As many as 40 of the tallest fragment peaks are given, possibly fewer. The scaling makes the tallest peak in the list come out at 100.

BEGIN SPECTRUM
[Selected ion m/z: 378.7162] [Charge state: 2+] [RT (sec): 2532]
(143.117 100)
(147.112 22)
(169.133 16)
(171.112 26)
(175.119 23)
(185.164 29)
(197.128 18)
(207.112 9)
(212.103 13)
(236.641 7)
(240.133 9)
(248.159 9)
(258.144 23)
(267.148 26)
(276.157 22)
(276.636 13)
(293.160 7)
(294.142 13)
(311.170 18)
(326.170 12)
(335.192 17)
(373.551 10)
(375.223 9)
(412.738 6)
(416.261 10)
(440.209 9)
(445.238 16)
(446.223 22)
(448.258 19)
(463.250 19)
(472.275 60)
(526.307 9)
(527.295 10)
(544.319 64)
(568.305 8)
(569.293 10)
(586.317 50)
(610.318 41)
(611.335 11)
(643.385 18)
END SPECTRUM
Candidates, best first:
1. GLNPVEK: 99%
Elemental formula: C33H57N9O11
Precursor mass error: +0.1 ppm
Explained intensity: 58%
Backbone bonds with an ion: 5 of 6
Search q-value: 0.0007
Precursor neutral mass: 755.418 Da
Stretches of unproven order: G1-L2
Peak assignments:
y1 147.112
y2 276.157
y3 375.223
y4 472.275
y4(2+) 236.641
y5 586.317
b2 171.112
b6 610.318
y2-H2O 258.144
y5-H2O 568.305
y5-NH3 569.293
b3-H2O 267.148
a2 143.117
internal-PV-CO 169.133
internal-PV 197.128
internal-NP 212.103
internal-NPV 311.170
internal-PVE 326.170

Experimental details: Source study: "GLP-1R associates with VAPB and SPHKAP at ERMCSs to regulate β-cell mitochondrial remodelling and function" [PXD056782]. Sample origin: Rattus norvegicus. The proteins were cleaved with trypsin. Spectra from Q Exactive, fragmentation method HCD.